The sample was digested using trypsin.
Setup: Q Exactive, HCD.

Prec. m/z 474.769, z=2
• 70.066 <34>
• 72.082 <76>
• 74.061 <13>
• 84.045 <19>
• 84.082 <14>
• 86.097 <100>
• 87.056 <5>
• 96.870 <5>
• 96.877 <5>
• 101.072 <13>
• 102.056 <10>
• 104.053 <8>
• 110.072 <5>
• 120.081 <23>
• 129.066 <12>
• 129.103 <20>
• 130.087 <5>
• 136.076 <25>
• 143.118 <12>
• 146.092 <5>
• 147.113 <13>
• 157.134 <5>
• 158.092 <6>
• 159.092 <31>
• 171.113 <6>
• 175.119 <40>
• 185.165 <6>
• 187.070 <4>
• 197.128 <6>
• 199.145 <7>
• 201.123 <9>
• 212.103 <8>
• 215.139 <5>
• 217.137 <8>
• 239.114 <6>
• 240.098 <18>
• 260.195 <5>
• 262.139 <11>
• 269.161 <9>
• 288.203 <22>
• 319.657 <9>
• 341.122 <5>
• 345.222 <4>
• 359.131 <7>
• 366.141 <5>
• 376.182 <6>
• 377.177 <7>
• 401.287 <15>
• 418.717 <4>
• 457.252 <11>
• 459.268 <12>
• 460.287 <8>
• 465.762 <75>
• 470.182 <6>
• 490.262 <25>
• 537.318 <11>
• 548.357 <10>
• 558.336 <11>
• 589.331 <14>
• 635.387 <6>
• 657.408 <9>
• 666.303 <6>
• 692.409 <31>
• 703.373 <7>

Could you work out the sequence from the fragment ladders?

The uncharged mass of the precursor at m/z 474.769 (2+) is 947.523 Da.

Reading from the C-terminal end, the y series starts at water plus a proton (19.018):
y1 175.119: +156.101 = R
y2 288.203: +113.084 = L/I
y3 401.287: +113.084 = L/I
y4 548.357: +147.070 = F
y5 635.387: +87.030 = S
y6 692.409: +57.022 = G
MH+ minus the last y ion: 256.12 = perhaps Q + Q

The steps fix [gap 256.12]GSFLLR, where a mass stands for residues that they leave open. L = Leu or Ile.

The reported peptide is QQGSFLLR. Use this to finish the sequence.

256.12 Da is QQ, whose residues add up to 256.117.
Total: 947.519 Da calculated, 947.523 Da from the precursor.

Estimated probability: 99%
Explained peaks: [(175.12, "y1"), (288.20, "y2"), (401.29, "y3"), (548.36, "y4"), (635.39, "y5"), (692.41, "y6"), (158.09, "y1-NH3"), (239.11, "b2-H2O"), (240.10, "b2-NH3"), (101.07, "a1"), (465.76, "parent-H2O 2+"), (84.05, "Q-NH3 immonium"), (86.10, "L/I immonium"), (120.08, "F immonium")]